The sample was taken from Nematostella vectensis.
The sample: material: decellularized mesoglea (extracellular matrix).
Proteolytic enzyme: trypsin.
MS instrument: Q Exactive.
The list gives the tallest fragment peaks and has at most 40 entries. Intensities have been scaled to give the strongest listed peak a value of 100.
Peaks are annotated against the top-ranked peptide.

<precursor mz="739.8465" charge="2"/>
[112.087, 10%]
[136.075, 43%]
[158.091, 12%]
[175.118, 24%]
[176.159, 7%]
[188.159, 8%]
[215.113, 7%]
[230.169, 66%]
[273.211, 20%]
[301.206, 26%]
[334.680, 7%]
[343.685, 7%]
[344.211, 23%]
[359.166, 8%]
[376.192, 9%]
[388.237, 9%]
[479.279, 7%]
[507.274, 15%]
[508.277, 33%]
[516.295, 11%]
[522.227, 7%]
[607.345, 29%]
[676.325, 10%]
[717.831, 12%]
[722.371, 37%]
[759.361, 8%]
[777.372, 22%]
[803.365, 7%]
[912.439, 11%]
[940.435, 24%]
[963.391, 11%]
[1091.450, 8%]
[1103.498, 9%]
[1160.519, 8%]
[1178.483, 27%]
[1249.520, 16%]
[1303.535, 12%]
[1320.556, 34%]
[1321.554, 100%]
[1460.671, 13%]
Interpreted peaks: immonium R-NH3 112.087; immonium Y 136.075; y1-NH3 158.091; y1 175.118; y2-NH3 215.113; intact tag 230.169; a1 273.211; b1 301.206; y4-NH3 359.166; y4 376.192; b2 388.237; b3 516.295; y5-NH3 522.227; b4 676.325; b5-H2O 759.361; b5 777.372; y7 803.365; a6 912.439; b6 940.435; y8 963.391; y9 1091.450; b7 1103.498; b8 1160.519; y10 1178.483
Leading candidate: [+229.1629]-ASQC[+57.0215]TYYGSGR (prob. 99%)
Modifications: a TMT 6/10/11-plex tag on the N-terminus and carbamidomethylation on C4
Chemical formula: C59[13C]4H96N17[15N]O21S
Calculated mass: 1477.6823 Da
Explained intensity: 52%
Bond coverage: 9 of 10
Source protein: Folate receptor-like domain-containing protein (NEMVEDRAFT_v1g239793, A7RPJ5)
Position in protein: 30-40
Observed mass: 1477.678 Da